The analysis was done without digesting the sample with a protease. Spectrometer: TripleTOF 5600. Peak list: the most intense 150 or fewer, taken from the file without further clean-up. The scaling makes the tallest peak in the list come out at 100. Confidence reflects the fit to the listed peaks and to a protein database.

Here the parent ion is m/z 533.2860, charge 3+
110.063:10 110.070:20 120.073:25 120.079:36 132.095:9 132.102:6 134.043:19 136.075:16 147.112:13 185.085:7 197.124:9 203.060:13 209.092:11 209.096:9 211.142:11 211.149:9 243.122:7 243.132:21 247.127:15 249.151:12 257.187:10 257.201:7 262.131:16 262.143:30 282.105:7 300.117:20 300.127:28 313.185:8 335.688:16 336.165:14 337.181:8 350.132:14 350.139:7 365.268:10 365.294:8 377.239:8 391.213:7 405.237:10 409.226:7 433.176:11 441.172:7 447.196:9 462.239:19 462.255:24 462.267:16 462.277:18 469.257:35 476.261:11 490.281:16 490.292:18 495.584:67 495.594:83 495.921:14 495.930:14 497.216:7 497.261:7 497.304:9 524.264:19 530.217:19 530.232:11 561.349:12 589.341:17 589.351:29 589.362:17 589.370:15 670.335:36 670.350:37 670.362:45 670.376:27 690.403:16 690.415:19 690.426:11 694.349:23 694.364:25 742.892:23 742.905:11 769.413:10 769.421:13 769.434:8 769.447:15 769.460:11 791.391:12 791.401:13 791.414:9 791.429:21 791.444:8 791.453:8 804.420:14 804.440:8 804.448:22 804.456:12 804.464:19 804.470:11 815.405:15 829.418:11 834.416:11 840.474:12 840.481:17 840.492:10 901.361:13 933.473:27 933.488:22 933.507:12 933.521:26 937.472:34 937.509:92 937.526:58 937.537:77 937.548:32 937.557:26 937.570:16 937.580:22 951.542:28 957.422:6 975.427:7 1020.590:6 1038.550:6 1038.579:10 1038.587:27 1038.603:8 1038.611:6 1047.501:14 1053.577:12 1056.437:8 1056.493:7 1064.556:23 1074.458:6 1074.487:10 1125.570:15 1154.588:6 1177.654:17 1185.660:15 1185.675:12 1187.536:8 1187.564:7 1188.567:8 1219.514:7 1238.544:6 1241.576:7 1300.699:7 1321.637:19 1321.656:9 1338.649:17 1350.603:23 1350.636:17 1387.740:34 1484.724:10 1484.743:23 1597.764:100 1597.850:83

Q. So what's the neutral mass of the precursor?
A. Result 1596.836 Da; calc: (m/z − 1.00728) × 3.

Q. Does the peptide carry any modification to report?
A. No, there is none to report.

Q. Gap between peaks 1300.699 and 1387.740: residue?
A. The distance between the peaks is 87.041, which fits the residue mass of serine (S), 87.032.

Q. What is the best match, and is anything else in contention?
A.
#1 LPSDFTPAVHASLDK: confident

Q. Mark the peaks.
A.
ion	m/z
imm(H)	110.070
imm(F)	120.079
y(1)	147.112
b(2)	211.142
y(2)	262.143
PSD-18 internal	282.105
PSD internal	300.117
y(6)^2	335.688
SDF internal	350.139
HASL internal	409.226
PSDF internal	447.196
y(4)	462.255
y(9)^2	469.257
PAVHA internal	476.261
y(14)^3	495.584
y(14)^3 M+1	495.921
b(10)-18^2	524.264
y(6)	670.350
y(13)^2	694.349
y(14)^2	742.892
y(7)	769.421
b(8)	829.418
y(8)	840.474
y(9)	937.509
y(10)-18	1020.590
y(10)	1038.579
b(10)-18	1047.501
y(11)	1185.660
y(12)	1300.699
y(13)	1387.740
y(14)	1484.743